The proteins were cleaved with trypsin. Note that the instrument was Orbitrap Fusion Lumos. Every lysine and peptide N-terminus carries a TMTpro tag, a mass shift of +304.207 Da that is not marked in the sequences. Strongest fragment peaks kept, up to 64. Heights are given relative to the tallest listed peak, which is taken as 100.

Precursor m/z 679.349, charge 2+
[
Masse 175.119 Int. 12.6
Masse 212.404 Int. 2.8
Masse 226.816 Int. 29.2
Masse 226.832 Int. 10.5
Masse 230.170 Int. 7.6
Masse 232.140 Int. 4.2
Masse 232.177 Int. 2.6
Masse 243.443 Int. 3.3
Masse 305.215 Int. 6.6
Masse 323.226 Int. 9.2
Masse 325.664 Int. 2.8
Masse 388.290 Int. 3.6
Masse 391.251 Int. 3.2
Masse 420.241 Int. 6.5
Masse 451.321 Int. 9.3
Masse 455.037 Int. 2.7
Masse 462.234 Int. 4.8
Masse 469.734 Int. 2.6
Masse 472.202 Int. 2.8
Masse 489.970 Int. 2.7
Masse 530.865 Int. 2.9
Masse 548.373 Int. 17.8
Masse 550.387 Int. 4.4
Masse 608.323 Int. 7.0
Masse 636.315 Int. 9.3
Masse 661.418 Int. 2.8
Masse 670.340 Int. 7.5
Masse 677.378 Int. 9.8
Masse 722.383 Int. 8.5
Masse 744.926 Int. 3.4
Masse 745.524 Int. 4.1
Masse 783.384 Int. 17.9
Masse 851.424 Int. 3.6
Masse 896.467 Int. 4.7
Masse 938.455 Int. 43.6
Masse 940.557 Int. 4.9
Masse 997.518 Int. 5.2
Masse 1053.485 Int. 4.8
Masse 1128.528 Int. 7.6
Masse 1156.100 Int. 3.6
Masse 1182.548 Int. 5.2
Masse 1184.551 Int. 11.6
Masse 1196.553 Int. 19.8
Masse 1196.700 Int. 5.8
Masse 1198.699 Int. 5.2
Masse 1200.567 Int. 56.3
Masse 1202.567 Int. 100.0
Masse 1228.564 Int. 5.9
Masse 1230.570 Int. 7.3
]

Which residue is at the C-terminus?
R, arginine.

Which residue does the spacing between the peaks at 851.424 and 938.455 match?
It works out to 87.031, which fits serine (S) (residue mass 87.032).

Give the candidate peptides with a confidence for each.
DSEFITGER
Confidence: 0.99

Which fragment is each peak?
y1 175.119, y4 462.234, y6 722.383, y7 851.424, y8 938.455, y8++ 469.734, b1 420.241, b3 636.315, b4 783.384, b5 896.467, b6 997.518, a3 608.323, p-H2O++ 670.340, whole tag 305.215

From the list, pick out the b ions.
b1, b3, b4, b5 and b6.

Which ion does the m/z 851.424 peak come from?
Identity of m/z 851.424: y7 - the last 7 residues (EFITGER), charge 1+.

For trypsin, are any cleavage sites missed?
None were missed.

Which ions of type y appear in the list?
y1, y4, y6, y7 and y8.